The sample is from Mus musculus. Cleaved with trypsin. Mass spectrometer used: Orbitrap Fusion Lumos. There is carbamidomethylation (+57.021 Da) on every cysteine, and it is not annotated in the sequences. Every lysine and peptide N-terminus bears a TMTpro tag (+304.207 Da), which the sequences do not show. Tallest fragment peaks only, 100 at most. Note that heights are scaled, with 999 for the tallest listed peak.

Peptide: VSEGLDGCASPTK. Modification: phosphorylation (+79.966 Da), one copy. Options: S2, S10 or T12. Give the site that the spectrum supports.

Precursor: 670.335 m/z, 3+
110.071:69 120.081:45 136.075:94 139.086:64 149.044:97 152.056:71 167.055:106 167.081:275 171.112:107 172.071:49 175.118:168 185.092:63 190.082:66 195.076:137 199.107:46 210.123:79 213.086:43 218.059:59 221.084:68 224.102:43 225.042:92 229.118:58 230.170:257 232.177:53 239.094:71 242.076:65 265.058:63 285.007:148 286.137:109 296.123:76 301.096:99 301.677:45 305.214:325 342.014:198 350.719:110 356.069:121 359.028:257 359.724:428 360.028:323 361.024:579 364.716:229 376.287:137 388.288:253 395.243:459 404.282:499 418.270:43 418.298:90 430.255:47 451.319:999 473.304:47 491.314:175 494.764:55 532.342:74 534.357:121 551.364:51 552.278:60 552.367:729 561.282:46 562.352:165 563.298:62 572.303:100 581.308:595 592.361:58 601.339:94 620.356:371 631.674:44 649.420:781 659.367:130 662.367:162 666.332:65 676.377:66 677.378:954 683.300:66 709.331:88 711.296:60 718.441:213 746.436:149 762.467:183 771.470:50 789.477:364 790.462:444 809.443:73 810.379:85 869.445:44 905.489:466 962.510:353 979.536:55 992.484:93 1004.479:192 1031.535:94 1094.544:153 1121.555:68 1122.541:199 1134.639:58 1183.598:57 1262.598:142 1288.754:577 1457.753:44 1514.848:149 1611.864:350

The site is S10, that is, VSEGLDGCAS(ph)PTK. S10, not T12, is consistent with y(2) at 552.367 and y(3) at 649.420. With the modification on S10 there is a fit to b(3) at 620.356, b(4) at 677.378 and b(6) at 905.489; with it on S2 there is not.

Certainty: firm
Labelled peaks: 451.319 -> y(1); 677.378 -> b(4); 649.420 -> y(3); 552.367 -> y(2); 404.282 -> b(1); 905.489 -> b(6); 395.243 -> y(5)-98^2; 790.462 -> b(5); 359.724 -> y(4)-98^2; 620.356 -> b(3); 789.477 -> y(5)-98; 962.510 -> b(7); 305.214 -> cleaved tag; 718.441 -> y(4)-98; 1122.541 -> b(8); 762.467 -> a(5); 491.314 -> b(2); 1094.544 -> a(8); 1262.598 -> b(10)-98; 376.287 -> a(1); 659.367 -> b(4)-18; 534.357 -> y(2)-18; 286.137 -> internal-GLD; 171.112 -> internal-GL; 1121.555 -> y(8)-98; 265.058 -> internal-S(ph)P; 218.059 -> internal-GC; 229.118 -> internal-LD; 592.361 -> a(3); 473.304 -> b(2)-18; 199.107 -> internal-PT; 561.282 -> y(8)-98^2; 869.445 -> y(5)-18